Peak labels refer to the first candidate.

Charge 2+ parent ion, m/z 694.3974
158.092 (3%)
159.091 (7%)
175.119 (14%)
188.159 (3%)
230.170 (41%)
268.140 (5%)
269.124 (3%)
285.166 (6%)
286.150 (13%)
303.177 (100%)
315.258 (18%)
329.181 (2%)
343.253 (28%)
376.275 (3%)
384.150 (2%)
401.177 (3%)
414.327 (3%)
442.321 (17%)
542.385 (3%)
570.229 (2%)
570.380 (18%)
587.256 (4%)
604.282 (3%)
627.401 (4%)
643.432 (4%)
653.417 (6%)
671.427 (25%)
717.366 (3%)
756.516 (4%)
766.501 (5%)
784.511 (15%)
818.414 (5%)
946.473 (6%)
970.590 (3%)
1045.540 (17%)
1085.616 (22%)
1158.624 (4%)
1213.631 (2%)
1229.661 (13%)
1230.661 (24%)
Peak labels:
158.09: y1-NH3+
159.09: immonium W
175.12: y1+
230.17: cleaved tag
285.17: y2-H2O+
286.15: y2-NH3+
303.18: y2+
315.26: a1+
329.18: internal-VQT
343.25: b1+
401.18: y3-NH3+
414.33: a2+
442.32: b2+
542.39: a3+
570.38: b3+
587.26: y4-NH3+
604.28: y4+
643.43: a4+
653.42: b4-H2O+
671.43: b4+
717.37: y5+
756.52: a5+
766.50: b5-H2O+
784.51: b5+
818.41: y6+
946.47: y7+
970.59: b6+
1045.54: y8+
1085.62: b7+
Proposed peptide: [TMT6plex]-IVQTIWDQR
Match confidence: firm, 99%
Chemical formula: C60[13C]4H103N16[15N]O17 | Protein's organism: Drosophila melanogaster | Precursor neutral mass: 1386.780 Da

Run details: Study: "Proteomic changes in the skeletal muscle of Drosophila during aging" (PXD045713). Organism: Drosophila melanogaster. Sample conditions: run type: fraction series; strain: w1118; material: thorax (skeletal muscle), male; mixed conditions: age 1 week and 8 weeks; fraction: 5. The digesting enzyme was trypsin. The spectra come from Orbitrap Fusion, and fragmentation was by HCD.